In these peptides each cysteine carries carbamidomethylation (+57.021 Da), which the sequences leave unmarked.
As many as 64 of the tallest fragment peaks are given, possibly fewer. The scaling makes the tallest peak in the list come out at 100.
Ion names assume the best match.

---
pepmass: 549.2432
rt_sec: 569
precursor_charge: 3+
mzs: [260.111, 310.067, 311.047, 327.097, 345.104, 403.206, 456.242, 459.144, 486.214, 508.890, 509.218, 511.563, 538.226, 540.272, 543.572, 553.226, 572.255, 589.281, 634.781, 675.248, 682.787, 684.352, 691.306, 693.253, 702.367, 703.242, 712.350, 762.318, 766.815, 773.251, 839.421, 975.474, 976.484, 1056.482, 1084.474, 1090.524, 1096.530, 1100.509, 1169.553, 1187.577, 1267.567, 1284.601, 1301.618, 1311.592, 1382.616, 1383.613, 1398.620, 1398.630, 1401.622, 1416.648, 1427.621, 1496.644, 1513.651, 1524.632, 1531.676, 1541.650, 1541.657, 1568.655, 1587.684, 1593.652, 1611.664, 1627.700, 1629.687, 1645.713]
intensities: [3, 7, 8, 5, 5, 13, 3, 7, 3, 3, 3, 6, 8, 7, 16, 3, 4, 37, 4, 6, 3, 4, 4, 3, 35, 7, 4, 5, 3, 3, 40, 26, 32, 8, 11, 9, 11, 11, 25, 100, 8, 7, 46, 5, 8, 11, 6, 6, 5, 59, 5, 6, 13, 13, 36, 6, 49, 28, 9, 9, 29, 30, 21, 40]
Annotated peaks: 403.206 (y3+), 589.281 (y4+), 702.367 (y5+), 839.421 (y6+), 976.484 (y7+), 1090.524 (y8+), 1187.577 (y9+), 1301.618 (y10+), 1416.648 (y11+), 1531.676 (y12+), 345.104 (b3+), 459.144 (b4+), 572.255 (y4-NH3+), 1284.601 (y10-NH3+), 1398.630 (y11-H2O+), 1513.651 (y12-H2O+), 327.097 (b3-H2O+), 543.572 (precursor-NH3+++), 1645.713 (precursor+)
Proposed sequence: NDDNPNHHLWNNR, firm, 99%
Mods: none
Monoisotopic mass: 1644.7142 Da
Mass error: -3.9 ppm
Explained intensity: 54%
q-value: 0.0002
Protein match: Uncharacterized protein (Amuc_1188, B2URC8)
Order not fixed by the main ion series: N11-R13

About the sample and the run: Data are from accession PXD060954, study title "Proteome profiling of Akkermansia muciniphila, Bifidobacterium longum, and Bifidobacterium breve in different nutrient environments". Organism: Akkermansia muciniphila ATCC BAA-835. Conditions of this sample: strain: ATCC BAA-835; treatment: monoculture; medium: BHI base medium; material: cell pellet; time: 24 h. Digestion: trypsin. Instrument = timsTOF Pro.